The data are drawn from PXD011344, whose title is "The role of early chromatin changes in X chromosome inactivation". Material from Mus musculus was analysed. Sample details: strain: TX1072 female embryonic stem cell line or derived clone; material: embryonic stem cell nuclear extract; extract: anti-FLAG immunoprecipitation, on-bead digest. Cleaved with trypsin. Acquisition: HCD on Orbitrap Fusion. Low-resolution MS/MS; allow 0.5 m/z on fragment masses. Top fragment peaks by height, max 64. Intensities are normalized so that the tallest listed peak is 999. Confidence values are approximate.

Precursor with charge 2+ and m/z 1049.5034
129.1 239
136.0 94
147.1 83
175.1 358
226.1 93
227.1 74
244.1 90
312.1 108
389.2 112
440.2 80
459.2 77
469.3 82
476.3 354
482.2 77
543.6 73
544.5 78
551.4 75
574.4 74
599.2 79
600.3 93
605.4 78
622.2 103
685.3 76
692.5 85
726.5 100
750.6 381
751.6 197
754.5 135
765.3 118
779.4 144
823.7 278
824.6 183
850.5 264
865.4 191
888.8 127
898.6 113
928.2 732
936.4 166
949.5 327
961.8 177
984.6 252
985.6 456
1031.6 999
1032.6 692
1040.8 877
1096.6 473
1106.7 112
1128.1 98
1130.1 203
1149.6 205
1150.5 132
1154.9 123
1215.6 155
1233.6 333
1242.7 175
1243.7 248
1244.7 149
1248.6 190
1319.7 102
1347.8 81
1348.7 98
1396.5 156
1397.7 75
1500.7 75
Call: KDGWSQYHFVASSSTIER, probability 99%
Modified residues: none; Elemental formula: C93H136N26O30; Mass error: +0.3 ppm; Intensity explained: 46%; Bond coverage: 11 of 17; Organism: Mus musculus; Observed mass: 2096.992 Da
Labelled peaks:
129.1 239 ?
136.0 94 imm(Y)
147.1 83 ?
175.1 358 y1
226.1 93 b2-H2O
227.1 74 ?
244.1 90 b2
312.1 108 ?
389.2 112 ?
440.2 80 ?
459.2 77 a4
469.3 82 b4-H2O
476.3 354 ?
482.2 77 ?
543.6 73 ?
544.5 78 ?
551.4 75 ?
574.4 74 b5
599.2 79 ?
600.3 93 ?
605.4 78 y5
622.2 103 ?
685.3 76 b6-NH3
692.5 85 y6
726.5 100 ?
750.6 381 ?
751.6 197 ?
754.5 135 ?
765.3 118 ?
779.4 144 y7
823.7 278 ?
824.6 183 ?
850.5 264 y8
865.4 191 b7
888.8 127 ?
898.6 113 ?
928.2 732 y16++
936.4 166 ?
949.5 327 y9
961.8 177 ?
984.6 252 b8-H2O
985.6 456 y17++
1031.6 999 ?
1032.6 692 ?
1040.8 877 precursor-H2O++
1096.6 473 y10
1106.7 112 ?
1128.1 98 ?
1130.1 203 ?
1149.6 205 b9
1150.5 132 b9 isotope
1154.9 123 ?
1215.6 155 y11-H2O
1233.6 333 y11
1242.7 175 ?
1243.7 248 ?
1244.7 149 ?
1248.6 190 b10
1319.7 102 b11
1347.8 81 ?
1348.7 98 ?
1396.5 156 ?
1397.7 75 ?
1500.7 75 ?